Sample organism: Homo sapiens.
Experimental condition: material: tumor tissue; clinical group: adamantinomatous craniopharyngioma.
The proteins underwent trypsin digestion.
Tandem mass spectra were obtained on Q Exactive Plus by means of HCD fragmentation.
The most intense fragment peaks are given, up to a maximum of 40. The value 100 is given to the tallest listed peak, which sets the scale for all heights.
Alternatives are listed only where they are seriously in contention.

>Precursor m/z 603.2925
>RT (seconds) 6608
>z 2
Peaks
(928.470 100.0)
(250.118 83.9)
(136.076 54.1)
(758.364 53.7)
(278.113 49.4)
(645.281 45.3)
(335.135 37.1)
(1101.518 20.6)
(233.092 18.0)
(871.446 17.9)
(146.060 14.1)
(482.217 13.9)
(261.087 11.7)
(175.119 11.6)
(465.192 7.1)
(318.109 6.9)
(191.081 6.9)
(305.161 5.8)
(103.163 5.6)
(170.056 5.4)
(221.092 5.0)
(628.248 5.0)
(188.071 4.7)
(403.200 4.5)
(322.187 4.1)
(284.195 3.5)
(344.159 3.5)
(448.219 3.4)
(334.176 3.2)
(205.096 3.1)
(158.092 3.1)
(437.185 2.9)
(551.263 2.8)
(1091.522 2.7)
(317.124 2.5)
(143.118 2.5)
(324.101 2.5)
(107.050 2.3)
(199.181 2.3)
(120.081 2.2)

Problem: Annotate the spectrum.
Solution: 175.119 y1 +R, 322.187 y2 +F, 482.217 y3 +C(+57.02), 645.281 y4 +Y, 758.364 y5 +L, 871.446 y6 +L, 928.470 y7 +G, 278.113 b2 +NY, 335.135 b3 +G, 448.219 b4 +L, 158.092 y1-NH3, 305.161 y2-NH3, 465.192 y3-NH3, 628.248 y4-NH3, 261.087 b2-NH3, 317.124 b3-H2O, 318.109 b3-NH3, 250.118 a2, 221.092 int. YG, 284.195 int. GLL, 324.101 int. YC(+57.02), 334.176 int. YGL, 437.185 int. LYC(+57.02), 120.081 imm(F), 136.076 imm(Y)

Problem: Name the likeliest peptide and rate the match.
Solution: NYGLLYC(+57.02)FR (confident, 99%)

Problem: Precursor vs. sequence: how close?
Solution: The calculated value is m/z 603.2922, and the resulting error is +0.4 ppm.